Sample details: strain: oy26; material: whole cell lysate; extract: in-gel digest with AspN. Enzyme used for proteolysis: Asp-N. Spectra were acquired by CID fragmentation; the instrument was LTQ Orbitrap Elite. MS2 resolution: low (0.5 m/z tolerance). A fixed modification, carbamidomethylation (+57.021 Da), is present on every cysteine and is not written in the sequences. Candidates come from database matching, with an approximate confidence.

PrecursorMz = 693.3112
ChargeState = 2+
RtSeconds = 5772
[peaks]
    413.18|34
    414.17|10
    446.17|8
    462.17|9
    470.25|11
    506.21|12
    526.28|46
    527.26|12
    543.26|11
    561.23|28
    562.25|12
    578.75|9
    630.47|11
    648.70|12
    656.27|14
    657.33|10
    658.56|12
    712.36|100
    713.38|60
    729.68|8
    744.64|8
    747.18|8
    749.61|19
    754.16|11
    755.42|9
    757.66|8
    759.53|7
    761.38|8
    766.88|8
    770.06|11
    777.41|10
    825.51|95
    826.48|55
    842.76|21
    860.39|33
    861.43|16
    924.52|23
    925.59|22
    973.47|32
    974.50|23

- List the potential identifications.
  DDACVLWIDAHA
Chance of being right: 99%

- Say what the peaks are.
  413.18 y4
526.28 y5
712.36 y6
825.51 y7
924.52 y8
462.17 b4
561.23 b5
860.39 b7
973.47 b8
543.26 b5-H2O
656.27 b6-H2O
414.17 y4 13C
527.26 y5 13C
562.25 b5 13C
713.38 y6 13C
826.48 y7 13C
861.43 b7 13C
974.50 b8 13C

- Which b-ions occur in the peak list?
  b4, b5, b7 and b8.

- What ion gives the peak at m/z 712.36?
  Assignment for m/z 712.36: y6, i.e. the last 6 residues (WIDAHA), charge 1+.